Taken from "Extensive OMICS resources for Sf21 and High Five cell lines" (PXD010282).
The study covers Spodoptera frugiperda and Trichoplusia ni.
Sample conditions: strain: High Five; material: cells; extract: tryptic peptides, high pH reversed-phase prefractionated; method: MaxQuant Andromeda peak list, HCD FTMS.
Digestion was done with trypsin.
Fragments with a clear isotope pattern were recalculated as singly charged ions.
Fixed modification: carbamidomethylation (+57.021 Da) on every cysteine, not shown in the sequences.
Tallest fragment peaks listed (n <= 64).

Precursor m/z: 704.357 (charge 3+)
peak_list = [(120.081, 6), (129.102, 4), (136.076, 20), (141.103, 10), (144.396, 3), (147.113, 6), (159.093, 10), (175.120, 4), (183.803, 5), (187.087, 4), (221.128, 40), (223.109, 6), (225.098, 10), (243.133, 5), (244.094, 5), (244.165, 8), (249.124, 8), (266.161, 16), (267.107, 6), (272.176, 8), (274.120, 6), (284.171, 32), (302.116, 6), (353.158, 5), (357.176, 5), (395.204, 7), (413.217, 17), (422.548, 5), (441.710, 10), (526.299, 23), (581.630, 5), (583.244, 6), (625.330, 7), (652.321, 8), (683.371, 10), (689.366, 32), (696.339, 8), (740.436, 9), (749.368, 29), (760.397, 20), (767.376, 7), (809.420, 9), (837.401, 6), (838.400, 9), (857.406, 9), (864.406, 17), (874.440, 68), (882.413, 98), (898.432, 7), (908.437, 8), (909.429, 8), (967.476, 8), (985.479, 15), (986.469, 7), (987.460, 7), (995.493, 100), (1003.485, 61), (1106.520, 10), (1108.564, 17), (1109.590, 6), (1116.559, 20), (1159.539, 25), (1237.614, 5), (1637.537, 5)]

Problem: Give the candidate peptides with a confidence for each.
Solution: LWSHQTELLENAYLEHK (prob. 99%)

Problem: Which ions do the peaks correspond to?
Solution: 995.493 (b8+); 882.413 (b7+); 874.440 (y7+); 1003.485 (y8+); 284.171 (y2+); 689.366 (y5+); 526.299 (y4+); 1116.559 (y9+); 136.076 (imm. Y); 760.397 (y6+); 413.217 (y3+); 864.406 (b7-H2O+); 1108.564 (b9+); 266.161 (y2-H2O+); 985.479 (y8-H2O+); 441.710 (b7++); 225.098 (internal SH); 159.093 (imm. W); 857.406 (y7-NH3+); 652.321 (b5+); 272.176 (a2+); 395.204 (y3-H2O+); 986.469 (y8-NH3+); 274.120 (internal WS); 267.107 (internal EH); 147.113 (y1+); 1237.614 (b10+); 353.158 (internal SHQ); 357.176 (internal LEN); 243.133 (internal EL); 244.094 (internal EN); 129.102 (y1-H2O+)

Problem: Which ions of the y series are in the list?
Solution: y1, y2, y3, y4, y5, y6, y7, y8 and y9.

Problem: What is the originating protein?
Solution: Golgi apparatus protein 1 isoform X1 (LOC113501494, A0A7E5WCT9, Trichoplusia ni), residues 84 to 100.

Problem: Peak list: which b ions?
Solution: b5, b7, b8, b9 and b10.

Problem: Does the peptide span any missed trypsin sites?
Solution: It has none.